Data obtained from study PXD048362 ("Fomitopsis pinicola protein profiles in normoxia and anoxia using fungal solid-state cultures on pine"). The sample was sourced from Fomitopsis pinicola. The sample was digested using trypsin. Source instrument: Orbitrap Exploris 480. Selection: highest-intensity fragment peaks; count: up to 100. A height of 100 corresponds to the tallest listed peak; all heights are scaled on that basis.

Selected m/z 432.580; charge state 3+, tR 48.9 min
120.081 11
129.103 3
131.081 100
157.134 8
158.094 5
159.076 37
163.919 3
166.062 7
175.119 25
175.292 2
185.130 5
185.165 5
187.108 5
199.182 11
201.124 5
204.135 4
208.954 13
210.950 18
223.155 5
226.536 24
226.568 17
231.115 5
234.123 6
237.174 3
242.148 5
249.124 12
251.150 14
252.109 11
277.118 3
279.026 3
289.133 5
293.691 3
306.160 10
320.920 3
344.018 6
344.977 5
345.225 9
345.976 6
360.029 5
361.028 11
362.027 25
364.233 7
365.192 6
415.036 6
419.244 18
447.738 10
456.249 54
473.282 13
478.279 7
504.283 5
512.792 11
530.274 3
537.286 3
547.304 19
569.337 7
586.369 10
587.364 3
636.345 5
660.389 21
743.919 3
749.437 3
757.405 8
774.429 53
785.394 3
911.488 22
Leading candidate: SALLHNIQIMR (99%)
Modified residues: none; Formula: C56H98N18O15S; Share of listed intensity explained: 63%; Cleavages seen: 9 of 10; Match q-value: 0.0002
Identified fragments:
m/z 131.081: a2
m/z 157.134: internal AL-CO
m/z 158.094: y1-NH3
m/z 159.076: b2
m/z 175.119: y1
m/z 185.130: internal AL
m/z 223.155: internal LH-CO
m/z 242.148: internal IQ
m/z 251.150: internal LH
m/z 252.109: internal HN
m/z 289.133: y2-NH3
m/z 306.160: y2
m/z 364.233: internal LLH
m/z 365.192: internal LHN
m/z 419.244: y3
m/z 447.738: y7-NH3(2+)
m/z 456.249: y7(2+)
m/z 478.279: internal LLHN
m/z 512.792: y8(2+)
m/z 530.274: y4-NH3
m/z 547.304: y4
m/z 569.337: y9(2+)
m/z 636.345: b6
m/z 660.389: y5
m/z 749.437: b7
m/z 757.405: y6-NH3
m/z 774.429: y6
m/z 911.488: y7